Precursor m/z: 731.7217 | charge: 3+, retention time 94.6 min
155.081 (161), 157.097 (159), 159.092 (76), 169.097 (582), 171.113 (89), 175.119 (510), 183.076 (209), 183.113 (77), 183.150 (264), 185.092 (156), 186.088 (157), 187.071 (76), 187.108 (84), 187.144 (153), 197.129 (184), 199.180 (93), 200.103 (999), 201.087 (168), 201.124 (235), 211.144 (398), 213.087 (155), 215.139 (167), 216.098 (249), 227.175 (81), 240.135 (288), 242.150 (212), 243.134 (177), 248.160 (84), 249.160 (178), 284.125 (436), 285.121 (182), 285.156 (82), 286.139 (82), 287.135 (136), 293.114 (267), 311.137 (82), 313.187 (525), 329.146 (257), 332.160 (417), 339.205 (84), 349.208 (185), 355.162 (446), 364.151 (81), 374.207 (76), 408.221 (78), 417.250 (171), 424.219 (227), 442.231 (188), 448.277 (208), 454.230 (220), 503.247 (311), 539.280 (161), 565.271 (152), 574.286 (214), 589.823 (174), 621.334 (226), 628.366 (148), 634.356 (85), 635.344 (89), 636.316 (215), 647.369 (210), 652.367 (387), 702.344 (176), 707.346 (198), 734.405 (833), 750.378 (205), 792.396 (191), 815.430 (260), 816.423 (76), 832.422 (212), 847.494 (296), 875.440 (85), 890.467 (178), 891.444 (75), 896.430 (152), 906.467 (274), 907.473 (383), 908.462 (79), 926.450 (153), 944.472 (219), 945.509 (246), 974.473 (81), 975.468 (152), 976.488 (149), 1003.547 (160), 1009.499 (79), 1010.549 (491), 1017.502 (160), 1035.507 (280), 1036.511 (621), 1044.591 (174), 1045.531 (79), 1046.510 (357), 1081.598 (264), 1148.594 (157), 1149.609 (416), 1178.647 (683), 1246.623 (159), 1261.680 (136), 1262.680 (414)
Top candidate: QAELPLYEAPAYLSAQVTTK
Confidence in the match: 99%
Modified residues: none | Matched intensity: 36% | Bonds covered: 16 of 19 | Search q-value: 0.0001 | Source protein: Uncharacterized protein (PANT1444_LOCUS8816, A0A7S0EHE9) | Protein's organism: Phaeocystis antarctica | Measured neutral mass: 2192.143 Da | Order taken from the database: Q1-A2, A15-Q16, T19-K20
Matched peaks:
m/z 200.103: b2
m/z 734.405: y7
m/z 1178.647: y11
m/z 1010.549: y9
m/z 332.160: int PAY
m/z 652.367: b6
m/z 503.247: int PLYE
m/z 847.494: y8
m/z 240.135: int APA
m/z 1081.598: y10
m/z 815.430: b7
m/z 329.146: b3
m/z 424.219: b4-H2O
m/z 944.472: b8
m/z 574.286: int PLYEA
m/z 647.369: y6
m/z 183.076: b2-NH3
m/z 448.277: y4
m/z 442.231: b4
m/z 349.208: y3
m/z 589.823: y11++
m/z 539.280: b5
m/z 287.135: int SAQ
m/z 635.344: b6-NH3
m/z 634.356: b6-H2O
m/z 248.160: y2
m/z 311.137: b3-H2O
m/z 364.151: int YEA
m/z 374.207: int PLY

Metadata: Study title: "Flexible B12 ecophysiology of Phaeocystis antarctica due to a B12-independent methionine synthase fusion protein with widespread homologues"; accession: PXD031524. Species: Phaeocystis antarctica. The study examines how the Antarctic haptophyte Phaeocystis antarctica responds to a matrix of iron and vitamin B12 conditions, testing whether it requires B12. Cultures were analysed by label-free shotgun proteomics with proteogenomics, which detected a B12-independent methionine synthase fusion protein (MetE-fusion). The peptides come from proteins digested with trypsin. Spectra from Q Exactive.